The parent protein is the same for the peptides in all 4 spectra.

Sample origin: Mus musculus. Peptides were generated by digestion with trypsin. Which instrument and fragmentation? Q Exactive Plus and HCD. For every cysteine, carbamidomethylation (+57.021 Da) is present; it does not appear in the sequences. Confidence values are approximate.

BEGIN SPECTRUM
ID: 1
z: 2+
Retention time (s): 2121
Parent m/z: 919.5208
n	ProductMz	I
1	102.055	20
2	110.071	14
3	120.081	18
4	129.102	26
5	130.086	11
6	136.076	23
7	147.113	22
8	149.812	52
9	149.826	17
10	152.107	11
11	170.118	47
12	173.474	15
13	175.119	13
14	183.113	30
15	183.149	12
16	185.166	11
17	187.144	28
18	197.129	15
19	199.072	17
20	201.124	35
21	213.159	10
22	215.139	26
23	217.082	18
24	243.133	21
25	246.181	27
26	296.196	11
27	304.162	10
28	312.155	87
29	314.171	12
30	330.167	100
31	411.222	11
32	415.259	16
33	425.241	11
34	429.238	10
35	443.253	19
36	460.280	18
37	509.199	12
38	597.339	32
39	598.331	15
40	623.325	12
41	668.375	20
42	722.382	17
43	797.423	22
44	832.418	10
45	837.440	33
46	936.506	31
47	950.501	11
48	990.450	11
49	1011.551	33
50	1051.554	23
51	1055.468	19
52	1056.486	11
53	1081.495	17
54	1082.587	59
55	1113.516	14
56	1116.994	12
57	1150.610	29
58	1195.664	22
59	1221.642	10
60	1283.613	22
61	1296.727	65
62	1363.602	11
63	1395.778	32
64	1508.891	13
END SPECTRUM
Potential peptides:
1. LSEIVTLAK(hib)EAHVDVK [0.90]
Fragment annotation: 102.055 = immonium E, 110.071 = immonium H, 129.102 = y1-H2O, 130.086 = y1-NH3, 147.113 = y1, 183.113 = b2-H2O, 185.166 = internal IV-CO, 187.144 = internal TL-CO, 197.129 = internal TL-H2O, 199.072 = internal SE-H2O, 201.124 = b2, 213.159 = internal IV, 215.139 = internal TL, 217.082 = internal SE, 243.133 = internal EI, 246.181 = y2, 312.155 = b3-H2O, 314.171 = internal VDV, 330.167 = b3, 415.259 = a4, 425.241 = b4-H2O, 429.238 = internal SEIV, 443.253 = b4, 460.280 = y4, 597.339 = y5, 598.331 = y10++, 668.375 = y6, 797.423 = y7, 1011.551 = y8, 1082.587 = y9, 1195.664 = y10, 1296.727 = y11, 1395.778 = y12, 1508.891 = y13

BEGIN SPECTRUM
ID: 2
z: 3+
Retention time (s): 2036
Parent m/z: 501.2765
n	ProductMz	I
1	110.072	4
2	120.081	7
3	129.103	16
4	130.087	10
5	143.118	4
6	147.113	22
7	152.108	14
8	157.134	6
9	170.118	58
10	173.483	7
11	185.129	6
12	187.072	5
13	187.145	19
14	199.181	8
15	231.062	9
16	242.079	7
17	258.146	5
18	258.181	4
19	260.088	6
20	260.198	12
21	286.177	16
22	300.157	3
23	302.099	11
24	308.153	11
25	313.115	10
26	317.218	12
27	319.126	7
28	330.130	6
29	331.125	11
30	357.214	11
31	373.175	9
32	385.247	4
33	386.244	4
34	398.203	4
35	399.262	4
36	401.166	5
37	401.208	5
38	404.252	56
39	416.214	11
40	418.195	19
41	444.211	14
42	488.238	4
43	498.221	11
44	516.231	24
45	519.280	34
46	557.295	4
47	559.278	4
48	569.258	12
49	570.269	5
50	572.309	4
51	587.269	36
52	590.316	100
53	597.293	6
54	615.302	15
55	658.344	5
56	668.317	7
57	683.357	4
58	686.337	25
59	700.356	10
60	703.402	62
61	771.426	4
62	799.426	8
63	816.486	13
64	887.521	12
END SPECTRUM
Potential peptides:
1. VDDAK(hib)ALIADSGLK [0.90]
Fragment annotation: 129.103 = y1-H2O, 130.087 = y1-NH3, 147.113 = y1, 157.134 = internal AL-CO, 185.129 = internal AL, 187.072 = internal DA, 231.062 = internal DD, 242.079 = internal DSG-H2O, 258.146 = internal SGL, 258.181 = internal AK(hib)-CO, 260.088 = internal DSG, 260.198 = y2, 286.177 = internal AK(hib), 300.157 = internal IAD, 302.099 = internal DDA, 308.153 = b5++, 317.218 = y3, 330.130 = b3, 331.125 = internal ADSG, 357.214 = internal AK(hib)A, 373.175 = a4, 386.244 = y4-H2O, 399.262 = internal K(hib)AL, 401.166 = b4, 401.208 = internal DAK(hib), 404.252 = y4, 516.231 = internal DDAK(hib), 519.280 = y5, 572.309 = y6-H2O, 590.316 = y6, 597.293 = b5-H2O, 615.302 = b5, 658.344 = a6, 686.337 = b6, 703.402 = y7, 771.426 = a7, 799.426 = b7, 816.486 = y8, 887.521 = y9

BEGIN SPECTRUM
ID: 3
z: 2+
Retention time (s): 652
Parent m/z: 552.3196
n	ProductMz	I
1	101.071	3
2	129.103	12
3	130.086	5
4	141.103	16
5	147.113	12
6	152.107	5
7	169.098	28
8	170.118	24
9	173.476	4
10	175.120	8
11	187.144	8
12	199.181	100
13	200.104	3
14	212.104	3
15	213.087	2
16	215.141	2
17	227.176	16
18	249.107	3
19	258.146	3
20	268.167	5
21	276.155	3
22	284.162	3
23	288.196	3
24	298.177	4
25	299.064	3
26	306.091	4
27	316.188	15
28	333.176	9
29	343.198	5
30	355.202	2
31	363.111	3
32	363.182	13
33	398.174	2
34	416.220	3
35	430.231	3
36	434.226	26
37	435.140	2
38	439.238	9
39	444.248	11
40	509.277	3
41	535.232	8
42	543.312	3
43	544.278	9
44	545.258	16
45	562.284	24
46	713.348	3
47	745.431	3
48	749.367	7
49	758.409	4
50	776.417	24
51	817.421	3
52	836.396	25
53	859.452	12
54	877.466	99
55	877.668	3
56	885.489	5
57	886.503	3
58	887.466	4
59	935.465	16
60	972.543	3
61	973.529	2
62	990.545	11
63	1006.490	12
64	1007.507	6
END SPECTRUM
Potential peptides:
1. LITK(hib)QTGEK [0.90]
Fragment annotation: 101.071 = immonium Q, 129.103 = y1-H2O, 130.086 = y1-NH3, 147.113 = y1, 187.144 = internal IT-CO, 199.181 = a2, 215.141 = internal IT, 227.176 = b2, 258.146 = y2-H2O, 276.155 = y2, 298.177 = internal TK(hib)-H2O, 316.188 = internal TK(hib), 333.176 = y3, 343.198 = internal K(hib)Q, 416.220 = y4-H2O, 430.231 = y7-H2O++, 434.226 = y4, 439.238 = y7++, 444.248 = internal TK(hib)Q, 543.312 = precursor-H2O++, 544.278 = y5-H2O, 545.258 = y5-NH3, 562.284 = y5, 758.409 = y6-H2O, 776.417 = y6, 859.452 = y7-H2O, 877.466 = y7, 972.543 = y8-H2O, 973.529 = y8-NH3, 990.545 = y8

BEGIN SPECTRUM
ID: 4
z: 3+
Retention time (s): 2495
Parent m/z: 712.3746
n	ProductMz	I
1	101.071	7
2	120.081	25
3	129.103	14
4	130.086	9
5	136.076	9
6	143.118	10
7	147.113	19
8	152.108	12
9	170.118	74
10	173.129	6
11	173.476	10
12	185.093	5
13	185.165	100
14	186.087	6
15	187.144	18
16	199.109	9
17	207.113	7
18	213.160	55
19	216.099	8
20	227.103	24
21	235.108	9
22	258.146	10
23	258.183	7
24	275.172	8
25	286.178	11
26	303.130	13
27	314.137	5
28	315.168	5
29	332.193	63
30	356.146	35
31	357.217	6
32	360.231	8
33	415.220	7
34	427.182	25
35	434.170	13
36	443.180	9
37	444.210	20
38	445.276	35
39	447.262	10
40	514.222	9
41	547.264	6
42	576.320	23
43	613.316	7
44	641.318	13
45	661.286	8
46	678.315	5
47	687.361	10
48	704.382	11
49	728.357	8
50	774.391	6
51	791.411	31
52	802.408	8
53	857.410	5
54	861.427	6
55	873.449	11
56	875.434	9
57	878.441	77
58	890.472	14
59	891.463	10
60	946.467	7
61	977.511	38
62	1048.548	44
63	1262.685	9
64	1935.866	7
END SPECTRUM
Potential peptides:
1. IVFSPEEAK(hib)AVSSQMIGQK [0.90]
Fragment annotation: 101.071 = immonium Q, 120.081 = immonium F, 129.103 = y1-H2O, 130.086 = y1-NH3, 147.113 = y1, 185.093 = internal SP, 185.165 = a2, 186.087 = internal GQ, 199.109 = internal PE-CO, 207.113 = internal FS-CO, 213.160 = b2, 216.099 = internal SQ, 227.103 = internal PE, 235.108 = internal FS, 258.146 = y2-NH3, 258.183 = internal AK(hib)-CO, 275.172 = y2, 286.178 = internal AK(hib), 303.130 = internal SSQ, 314.137 = internal SPE, 315.168 = y3-NH3, 332.193 = y3, 356.146 = internal PEE, 357.217 = internal AK(hib)A, 360.231 = b3, 415.220 = internal EAK(hib), 427.182 = internal PEEA, 434.170 = internal SSQM, 443.180 = internal SPEE, 445.276 = y4, 447.262 = b4, 576.320 = y5, 641.318 = internal PEEAK(hib), 687.361 = y6-NH3, 704.382 = y6, 774.391 = y7-NH3, 791.411 = y7, 802.408 = b7, 861.427 = y8-NH3, 873.449 = b8, 878.441 = y8, 977.511 = y9, 1048.548 = y10, 1262.685 = y11

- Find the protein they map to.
  Succinate--CoA ligase [ADP-forming] subunit beta, mitochondrial (Sucla2, Q9Z2I9).

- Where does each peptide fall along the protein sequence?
  IVFSPEEAKAVSSQMIGQK (121-139), LITKQTGEK (140-148), VDDAKALIADSGLK (413-426), LSEIVTLAKEAHVDVK (443-458).

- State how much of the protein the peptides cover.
  They cover 58 of 463 residues (13%).